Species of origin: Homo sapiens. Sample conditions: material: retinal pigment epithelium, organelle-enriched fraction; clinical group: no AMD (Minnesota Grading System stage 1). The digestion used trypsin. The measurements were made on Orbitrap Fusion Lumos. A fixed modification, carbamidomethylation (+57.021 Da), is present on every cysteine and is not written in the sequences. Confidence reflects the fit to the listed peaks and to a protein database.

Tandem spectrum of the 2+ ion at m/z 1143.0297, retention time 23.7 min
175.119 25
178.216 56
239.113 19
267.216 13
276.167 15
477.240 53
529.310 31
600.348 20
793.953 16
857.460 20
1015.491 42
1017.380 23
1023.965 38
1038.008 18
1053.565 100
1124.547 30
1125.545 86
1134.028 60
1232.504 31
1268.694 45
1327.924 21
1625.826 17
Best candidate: HTSCSSAGNDSKPVQEAPSVAR - good
Chemical formula: C91H149N31O36S; Error: -2.4 ppm; Matched intensity: 55%; Source protein: Stromal interaction molecule 2 (STIM2, Q9P246); Position in protein: 695-716; Species: Homo sapiens
Interpreted peaks: [(175.12, "y1"), (239.11, "b2"), (529.31, "y5"), (600.35, "y6"), (857.46, "y8"), (1017.38, "b10"), (1023.97, "y20^2+"), (1053.57, "y10"), (1134.03, "p-18^2+"), (1232.50, "b12"), (1268.69, "y12"), (1625.83, "y16")]